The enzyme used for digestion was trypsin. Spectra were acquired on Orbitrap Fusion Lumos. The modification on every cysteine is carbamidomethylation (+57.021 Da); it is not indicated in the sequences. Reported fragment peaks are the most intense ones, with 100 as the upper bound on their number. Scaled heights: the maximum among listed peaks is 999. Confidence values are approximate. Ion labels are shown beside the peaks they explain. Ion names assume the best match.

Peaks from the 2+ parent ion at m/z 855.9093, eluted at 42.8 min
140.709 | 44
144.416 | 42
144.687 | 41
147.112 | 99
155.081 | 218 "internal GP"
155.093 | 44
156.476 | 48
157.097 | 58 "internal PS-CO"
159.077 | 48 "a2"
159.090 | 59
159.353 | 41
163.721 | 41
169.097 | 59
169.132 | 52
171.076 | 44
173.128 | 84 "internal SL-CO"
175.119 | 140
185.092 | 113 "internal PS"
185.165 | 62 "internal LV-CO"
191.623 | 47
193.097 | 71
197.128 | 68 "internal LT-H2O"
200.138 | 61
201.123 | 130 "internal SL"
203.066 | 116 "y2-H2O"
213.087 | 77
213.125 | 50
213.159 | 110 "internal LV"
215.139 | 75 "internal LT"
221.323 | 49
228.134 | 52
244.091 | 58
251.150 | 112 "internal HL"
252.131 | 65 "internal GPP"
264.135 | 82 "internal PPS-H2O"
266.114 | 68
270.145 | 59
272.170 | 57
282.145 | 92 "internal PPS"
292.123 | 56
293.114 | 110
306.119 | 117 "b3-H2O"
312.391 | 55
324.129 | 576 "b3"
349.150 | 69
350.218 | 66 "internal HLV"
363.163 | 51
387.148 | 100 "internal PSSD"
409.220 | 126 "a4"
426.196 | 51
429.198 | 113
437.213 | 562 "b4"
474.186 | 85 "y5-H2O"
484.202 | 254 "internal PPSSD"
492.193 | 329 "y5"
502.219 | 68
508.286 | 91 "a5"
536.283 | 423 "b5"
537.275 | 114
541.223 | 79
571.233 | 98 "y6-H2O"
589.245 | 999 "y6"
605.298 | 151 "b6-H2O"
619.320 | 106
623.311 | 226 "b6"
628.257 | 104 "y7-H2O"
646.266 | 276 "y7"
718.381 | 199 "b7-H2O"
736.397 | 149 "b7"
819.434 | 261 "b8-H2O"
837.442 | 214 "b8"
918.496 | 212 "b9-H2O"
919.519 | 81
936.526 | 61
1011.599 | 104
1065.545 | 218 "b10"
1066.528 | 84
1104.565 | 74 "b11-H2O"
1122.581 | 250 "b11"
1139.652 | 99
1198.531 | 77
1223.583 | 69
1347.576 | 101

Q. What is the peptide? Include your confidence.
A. GEHLVSLTVEGPPSSDS - high, 99%

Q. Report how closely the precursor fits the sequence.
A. Error in ppm: -3.9 (calculated m/z 855.9127).

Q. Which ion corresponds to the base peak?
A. What appears at m/z 589.245 is y6, namely the last 6 residues (PPSSDS), charge 1+.

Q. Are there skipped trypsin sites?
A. None were missed.

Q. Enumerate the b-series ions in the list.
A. b3, b4, b5, b6, b7, b8, b10 and b11.